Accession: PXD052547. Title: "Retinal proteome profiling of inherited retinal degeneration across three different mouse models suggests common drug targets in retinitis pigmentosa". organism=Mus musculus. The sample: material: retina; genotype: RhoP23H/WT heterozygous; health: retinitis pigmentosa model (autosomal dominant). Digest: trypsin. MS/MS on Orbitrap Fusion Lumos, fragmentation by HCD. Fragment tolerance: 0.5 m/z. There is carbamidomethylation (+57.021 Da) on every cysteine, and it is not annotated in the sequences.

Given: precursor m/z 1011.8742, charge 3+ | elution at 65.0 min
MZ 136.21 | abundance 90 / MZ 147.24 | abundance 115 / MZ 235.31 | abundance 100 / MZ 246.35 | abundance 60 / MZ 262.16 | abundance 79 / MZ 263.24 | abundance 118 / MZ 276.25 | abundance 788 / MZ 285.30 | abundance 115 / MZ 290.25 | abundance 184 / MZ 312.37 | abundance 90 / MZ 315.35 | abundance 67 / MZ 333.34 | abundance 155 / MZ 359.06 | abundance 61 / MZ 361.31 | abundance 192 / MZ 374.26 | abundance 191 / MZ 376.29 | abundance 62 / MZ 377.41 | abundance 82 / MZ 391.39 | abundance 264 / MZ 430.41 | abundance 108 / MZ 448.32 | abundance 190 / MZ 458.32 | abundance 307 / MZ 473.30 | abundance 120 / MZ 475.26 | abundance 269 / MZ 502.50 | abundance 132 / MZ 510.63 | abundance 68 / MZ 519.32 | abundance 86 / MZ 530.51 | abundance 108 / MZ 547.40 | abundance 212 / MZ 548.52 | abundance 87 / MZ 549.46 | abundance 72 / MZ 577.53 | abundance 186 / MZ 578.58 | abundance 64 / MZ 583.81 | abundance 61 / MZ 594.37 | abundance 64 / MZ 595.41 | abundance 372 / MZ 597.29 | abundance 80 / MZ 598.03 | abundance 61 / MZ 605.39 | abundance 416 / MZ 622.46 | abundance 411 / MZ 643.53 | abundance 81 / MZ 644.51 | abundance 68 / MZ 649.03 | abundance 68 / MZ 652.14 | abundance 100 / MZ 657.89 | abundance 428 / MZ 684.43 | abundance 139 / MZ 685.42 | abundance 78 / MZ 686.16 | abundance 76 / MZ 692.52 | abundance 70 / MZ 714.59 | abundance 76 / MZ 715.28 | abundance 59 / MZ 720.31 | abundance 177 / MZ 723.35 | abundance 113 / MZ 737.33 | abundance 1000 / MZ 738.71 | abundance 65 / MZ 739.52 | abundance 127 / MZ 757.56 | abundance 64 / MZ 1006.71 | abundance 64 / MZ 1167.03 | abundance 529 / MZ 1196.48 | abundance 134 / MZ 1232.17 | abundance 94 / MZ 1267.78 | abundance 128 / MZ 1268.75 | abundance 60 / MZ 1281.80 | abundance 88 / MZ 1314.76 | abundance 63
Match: not identified